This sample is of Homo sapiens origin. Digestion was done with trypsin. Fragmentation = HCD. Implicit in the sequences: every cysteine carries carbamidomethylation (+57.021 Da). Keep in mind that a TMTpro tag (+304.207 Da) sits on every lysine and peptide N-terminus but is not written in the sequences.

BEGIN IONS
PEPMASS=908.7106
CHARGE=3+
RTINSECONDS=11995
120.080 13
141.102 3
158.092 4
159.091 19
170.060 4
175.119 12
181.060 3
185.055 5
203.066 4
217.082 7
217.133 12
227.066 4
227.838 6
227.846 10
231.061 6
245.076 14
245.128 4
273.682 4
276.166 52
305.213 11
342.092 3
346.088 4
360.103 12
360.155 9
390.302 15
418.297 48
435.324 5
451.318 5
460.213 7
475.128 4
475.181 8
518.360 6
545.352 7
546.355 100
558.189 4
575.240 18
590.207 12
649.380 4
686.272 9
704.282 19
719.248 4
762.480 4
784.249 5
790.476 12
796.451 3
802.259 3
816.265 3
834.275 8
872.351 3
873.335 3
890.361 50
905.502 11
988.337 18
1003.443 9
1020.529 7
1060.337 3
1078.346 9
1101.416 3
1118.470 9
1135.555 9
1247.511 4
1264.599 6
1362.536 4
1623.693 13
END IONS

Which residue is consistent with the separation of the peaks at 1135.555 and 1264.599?
The spacing of 129.044 matches glutamate (E), whose residue mass is 129.043.

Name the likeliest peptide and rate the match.
- IQPFDDDEDEDIWEDS[Phospho]DTR - almost certain

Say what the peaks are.
y1 (175.119), y2 (276.166), y4 (558.189), y6 (802.259), y7 (988.337), y8 (1101.416), b1 (418.297), b2 (546.355), b4 (790.476), b5 (905.502), b6 (1020.529), b7 (1135.555), b8 (1264.599), b11 (1623.693), y1-NH3 (158.092), y4-H3PO4 (460.213), y5-H3PO4 (575.240), y6-H3PO4 (704.282), y6-H2O (784.249), y7-H3PO4 (890.361), y8-H3PO4 (1003.443), y9-H3PO4 (1118.470), y10-H3PO4 (1247.511), y11-H3PO4 (1362.536), a1 (390.302), a2 (518.360), a4 (762.480), int. DD-CO (203.066), int. DT (217.082), int. PF-CO (217.133), int. DE-H2O (227.066), int. DD (231.061), int. DE (245.076), int. PF (245.128), int. DDE-H2O (342.092), int. DDD (346.088), int. DDE (360.103), int. PFD (360.155), int. DDDE (475.128), int. PFDD (475.181), int. PFDDD (590.207), int. PFDDDE (719.248), imm F (120.080), imm W (159.091), whole tag (305.213)